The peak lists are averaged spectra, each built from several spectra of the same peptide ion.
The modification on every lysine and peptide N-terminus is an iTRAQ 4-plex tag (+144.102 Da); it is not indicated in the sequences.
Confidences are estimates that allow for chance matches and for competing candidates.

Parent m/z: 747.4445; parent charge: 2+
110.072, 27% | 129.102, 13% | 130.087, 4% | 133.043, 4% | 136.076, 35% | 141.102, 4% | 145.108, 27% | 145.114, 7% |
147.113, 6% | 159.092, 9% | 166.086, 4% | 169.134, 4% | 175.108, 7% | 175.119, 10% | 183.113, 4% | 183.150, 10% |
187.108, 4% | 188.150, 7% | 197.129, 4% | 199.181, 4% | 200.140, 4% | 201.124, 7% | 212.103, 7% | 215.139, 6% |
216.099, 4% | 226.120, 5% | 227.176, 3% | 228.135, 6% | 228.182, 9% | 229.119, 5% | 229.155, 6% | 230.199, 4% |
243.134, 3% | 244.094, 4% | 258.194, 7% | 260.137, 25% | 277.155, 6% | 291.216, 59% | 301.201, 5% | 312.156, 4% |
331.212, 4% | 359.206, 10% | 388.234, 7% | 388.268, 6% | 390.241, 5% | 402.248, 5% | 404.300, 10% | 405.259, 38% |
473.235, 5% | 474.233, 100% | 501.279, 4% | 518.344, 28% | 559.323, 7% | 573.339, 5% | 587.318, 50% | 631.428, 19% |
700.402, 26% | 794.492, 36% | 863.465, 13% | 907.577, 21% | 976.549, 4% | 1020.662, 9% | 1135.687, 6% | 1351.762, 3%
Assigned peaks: 291.216 y1 +K, 405.259 y2 +N, 518.344 y3 +L, 631.428 y4 +L, 794.492 y5 +Y, 907.577 y6 +I, 1020.662 y7 +I, 1135.687 y8 +D, 260.137 b1 +D, 359.206 b2 +V, 474.233 b3 +D, 587.318 b4 +I, 700.402 b5 +I, 863.465 b6 +Y, 976.549 b7 +L, 388.234 y2-NH3, 331.212 a2, 559.323 a4, 199.181 internal II-CO, 200.140 internal LN-CO, 201.124 internal DI-CO, 227.176 internal II, 228.135 internal LN, 229.119 internal DI, 277.155 internal IY, 390.241 internal IIY, 136.076 imm(Y), 145.108 intact tag
Call: DVDIIYLLNK
Conf.: secure
PTMs: only the fixed ones; Elemental formula: C64[13C]6H116N14[15N]2O19; Explained intensity: 71%; Bond coverage: 9 of 9; Residues whose order the peaks leave open: none

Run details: This sample is of Plasmodium falciparum origin. Fragmentation was done with HCD.